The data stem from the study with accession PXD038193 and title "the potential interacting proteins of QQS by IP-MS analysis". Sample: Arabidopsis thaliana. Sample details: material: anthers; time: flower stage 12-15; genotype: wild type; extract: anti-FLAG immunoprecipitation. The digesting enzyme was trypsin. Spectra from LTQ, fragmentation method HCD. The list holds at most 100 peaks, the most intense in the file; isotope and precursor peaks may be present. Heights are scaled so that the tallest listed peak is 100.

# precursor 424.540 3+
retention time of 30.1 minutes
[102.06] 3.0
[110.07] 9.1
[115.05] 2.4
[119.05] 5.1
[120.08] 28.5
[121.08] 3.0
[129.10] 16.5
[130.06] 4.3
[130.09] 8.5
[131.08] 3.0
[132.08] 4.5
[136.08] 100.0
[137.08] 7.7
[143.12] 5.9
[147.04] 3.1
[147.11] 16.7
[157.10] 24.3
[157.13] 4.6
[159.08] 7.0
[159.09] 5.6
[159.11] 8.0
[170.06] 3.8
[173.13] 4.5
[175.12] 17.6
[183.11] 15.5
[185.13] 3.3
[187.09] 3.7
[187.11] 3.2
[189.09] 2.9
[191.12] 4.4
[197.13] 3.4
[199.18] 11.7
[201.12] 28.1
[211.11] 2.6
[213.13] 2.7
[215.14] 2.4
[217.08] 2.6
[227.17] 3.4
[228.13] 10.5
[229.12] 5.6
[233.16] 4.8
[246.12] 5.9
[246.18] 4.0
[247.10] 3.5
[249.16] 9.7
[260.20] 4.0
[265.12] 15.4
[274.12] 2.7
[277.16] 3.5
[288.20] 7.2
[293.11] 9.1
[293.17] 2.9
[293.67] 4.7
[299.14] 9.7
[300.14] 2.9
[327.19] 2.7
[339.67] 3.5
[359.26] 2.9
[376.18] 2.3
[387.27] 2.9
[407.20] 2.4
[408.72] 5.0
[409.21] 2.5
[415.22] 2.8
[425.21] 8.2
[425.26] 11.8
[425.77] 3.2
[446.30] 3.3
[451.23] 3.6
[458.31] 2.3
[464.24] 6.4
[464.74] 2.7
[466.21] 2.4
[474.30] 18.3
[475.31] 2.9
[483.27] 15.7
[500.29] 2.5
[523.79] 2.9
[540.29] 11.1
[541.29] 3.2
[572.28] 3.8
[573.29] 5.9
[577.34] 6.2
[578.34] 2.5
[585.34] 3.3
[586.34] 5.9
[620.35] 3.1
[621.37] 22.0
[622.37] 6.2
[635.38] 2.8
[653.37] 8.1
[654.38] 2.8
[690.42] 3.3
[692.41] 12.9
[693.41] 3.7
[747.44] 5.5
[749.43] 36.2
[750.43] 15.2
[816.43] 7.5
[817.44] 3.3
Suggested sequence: YYEYLDHLR, confident, 98%
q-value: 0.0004
Labelled peaks:
136.08,imm. Y
175.12,y1
540.29,y4
299.14,a2
110.07,imm. H
653.37,y5
137.08,imm. Y 13C
816.43,y6
288.20,y2
464.24,y7-H2O^2
408.72,y6^2
817.44,y6 13C
541.29,y4 13C
102.06,imm. E
654.38,y5 13C
464.74,y7-H2O^2 13C
213.13,y3^2
Probable second peptide in the scan: VGAFSVLR [z=2] - b2 157.10, b3 228.13, y3 387.27, y4 474.30, y5 621.37, y6 692.41, y7 749.43